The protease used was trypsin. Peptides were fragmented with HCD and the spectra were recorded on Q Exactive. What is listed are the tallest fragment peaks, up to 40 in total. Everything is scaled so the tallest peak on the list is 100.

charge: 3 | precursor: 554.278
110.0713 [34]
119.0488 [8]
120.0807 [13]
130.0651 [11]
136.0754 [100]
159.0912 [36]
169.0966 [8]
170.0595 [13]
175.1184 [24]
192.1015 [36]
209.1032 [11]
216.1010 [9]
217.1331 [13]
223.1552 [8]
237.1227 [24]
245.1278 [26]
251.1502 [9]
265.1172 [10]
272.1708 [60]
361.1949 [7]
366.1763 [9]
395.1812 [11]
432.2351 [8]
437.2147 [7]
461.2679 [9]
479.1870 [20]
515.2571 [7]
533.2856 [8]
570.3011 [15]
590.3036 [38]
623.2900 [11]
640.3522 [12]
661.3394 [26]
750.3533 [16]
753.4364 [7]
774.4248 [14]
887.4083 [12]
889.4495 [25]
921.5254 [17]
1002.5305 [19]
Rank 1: YTWAHLDIAGTAWR (0.99)
PTMs: none
Theoretical neutral mass: 1659.8158 Da
Matched intensity: 60%
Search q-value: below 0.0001
Measured neutral mass: 1659.812 Da
Order taken from the database: Y1-T2, W3-A4
Peak annotations:
m/z 110.0713: imm(H)
m/z 136.0754: imm(Y)
m/z 159.0912: imm(W)
m/z 175.1184: y1
m/z 209.1032: int. AH
m/z 223.1552: int. HL-CO
m/z 237.1227: a2
m/z 251.1502: int. HL
m/z 265.1172: b2
m/z 361.1949: y2
m/z 366.1763: int. HLD
m/z 395.1812: int. WAH
m/z 432.2351: y3
m/z 437.2147: int. AHLD
m/z 533.2856: y4
m/z 570.3011: y10++
m/z 590.3036: y5
m/z 661.3394: y6
m/z 774.4248: y7
m/z 887.4083: b7
m/z 889.4495: y8
m/z 1002.5305: y9